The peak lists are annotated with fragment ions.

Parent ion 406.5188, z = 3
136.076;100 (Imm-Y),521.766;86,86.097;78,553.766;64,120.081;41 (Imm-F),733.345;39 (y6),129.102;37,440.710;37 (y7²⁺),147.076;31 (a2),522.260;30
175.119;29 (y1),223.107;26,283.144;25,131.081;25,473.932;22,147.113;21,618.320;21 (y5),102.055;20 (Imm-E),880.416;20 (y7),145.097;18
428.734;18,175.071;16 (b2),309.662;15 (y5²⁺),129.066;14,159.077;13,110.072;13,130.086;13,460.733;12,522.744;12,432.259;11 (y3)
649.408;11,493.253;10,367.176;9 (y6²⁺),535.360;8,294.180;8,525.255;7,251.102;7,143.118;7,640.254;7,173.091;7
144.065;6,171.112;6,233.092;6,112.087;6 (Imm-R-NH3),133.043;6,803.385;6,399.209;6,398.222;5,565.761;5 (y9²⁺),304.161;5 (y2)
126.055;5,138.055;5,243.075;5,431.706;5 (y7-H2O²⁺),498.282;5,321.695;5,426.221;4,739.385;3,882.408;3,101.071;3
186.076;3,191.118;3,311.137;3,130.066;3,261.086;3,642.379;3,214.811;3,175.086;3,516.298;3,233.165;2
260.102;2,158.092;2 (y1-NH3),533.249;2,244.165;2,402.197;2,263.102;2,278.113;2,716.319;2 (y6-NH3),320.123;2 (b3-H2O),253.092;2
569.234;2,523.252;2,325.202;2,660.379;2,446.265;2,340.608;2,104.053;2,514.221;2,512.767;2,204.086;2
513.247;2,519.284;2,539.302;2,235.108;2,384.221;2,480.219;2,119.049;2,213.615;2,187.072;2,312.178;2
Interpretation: SSYFDGEKER [0.99]
Mods: none
Theoretical neutral mass: 1216.5360 Da
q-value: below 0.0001
Measured neutral mass: 1216.535 Da
Residues whose order the peaks leave open: G6-E7

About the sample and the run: The analysed material came from Nasonia vitripennis. Digestion was done with trypsin. The measurements were made on Q Exactive HF.